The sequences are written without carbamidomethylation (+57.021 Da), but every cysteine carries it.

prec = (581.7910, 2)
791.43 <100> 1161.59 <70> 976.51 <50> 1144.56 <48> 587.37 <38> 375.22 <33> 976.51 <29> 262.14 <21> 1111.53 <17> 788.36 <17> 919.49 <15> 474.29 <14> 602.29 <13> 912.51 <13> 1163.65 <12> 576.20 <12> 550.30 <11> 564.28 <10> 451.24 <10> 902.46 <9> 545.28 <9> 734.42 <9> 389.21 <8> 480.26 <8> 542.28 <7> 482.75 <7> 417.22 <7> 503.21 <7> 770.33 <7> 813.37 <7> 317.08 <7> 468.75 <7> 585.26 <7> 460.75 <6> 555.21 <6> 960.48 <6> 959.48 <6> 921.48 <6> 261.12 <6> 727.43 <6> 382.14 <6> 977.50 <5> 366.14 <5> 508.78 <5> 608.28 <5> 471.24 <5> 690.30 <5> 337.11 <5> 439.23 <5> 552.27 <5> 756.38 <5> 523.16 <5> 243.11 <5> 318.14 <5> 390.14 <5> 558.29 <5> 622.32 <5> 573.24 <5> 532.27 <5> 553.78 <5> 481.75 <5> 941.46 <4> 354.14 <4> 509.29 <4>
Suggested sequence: GEGQGM(ox)LVLDK
Conf.: 99%
Elemental formula: C48H83N13O18S
Theoretical neutral mass: 1161.5700 Da
Bonds covered: 8 of 10
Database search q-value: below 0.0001
Protein's organism: Akkermansia muciniphila
Observed mass: 1161.567 Da
Order not fixed by the main ion series: G1-E2, D10-K11
Ions assigned:
- y2, 262.14
- b4-H2O, 354.14
- y3, 375.22
- int. GQGM(ox), 390.14
- int. GM(ox)LV, 417.22
- y8-H2O^2, 451.24
- y4, 474.29
- b6, 576.20
- y5, 587.37
- y7-CH4SO, 727.43
- y6, 734.42
- b8, 788.36
- y7, 791.43
- y8-NH3, 902.46
- y9-CH4SO, 912.51
- y8, 919.49
- y9-NH3, 959.48
- y9-NH3 13C, 960.48
- y9, 976.51

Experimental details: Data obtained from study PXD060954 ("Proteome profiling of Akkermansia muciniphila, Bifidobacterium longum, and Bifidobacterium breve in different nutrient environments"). Biological source: Akkermansia muciniphila ATCC BAA-835. Conditions of this sample: strain: ATCC BAA-835; treatment: monoculture; medium: BHI base medium; material: cell pellet; time: 24 h. The peptides come from proteins digested with trypsin. Source instrument: timsTOF Pro.